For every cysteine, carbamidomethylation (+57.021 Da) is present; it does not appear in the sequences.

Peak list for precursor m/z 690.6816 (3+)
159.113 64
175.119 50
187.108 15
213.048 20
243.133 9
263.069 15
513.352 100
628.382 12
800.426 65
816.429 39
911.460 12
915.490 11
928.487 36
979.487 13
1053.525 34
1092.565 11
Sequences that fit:
#1 KAQIIM[Oxidation]DYYQGDDPLKR - probable
Molecular formula: C91H144N24O29S
Monoisotopic mass: 2069.0252 Da
Explained intensity: 70%
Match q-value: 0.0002
Source protein: Class 1b ribonucleoside-diphosphate reductase subunit beta (nrdF, A0ACD4B3N1)
Marked peaks: y1 +R at 175.119, y4 +PLK at 513.352, y5 +D at 628.382, y7 +GD at 800.426, y8 +Q at 928.487, b7 at 816.429, b8 +Y at 979.487, y8-NH3 at 911.460, b8-CH4SO at 915.490, internal M[Oxidation]D at 263.069

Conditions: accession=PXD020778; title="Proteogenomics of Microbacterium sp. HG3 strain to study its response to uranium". The sample is from Microbacterium sp. Sample conditions: strain: HG3. Protease: trypsin. The measurements were made on Q Exactive HF.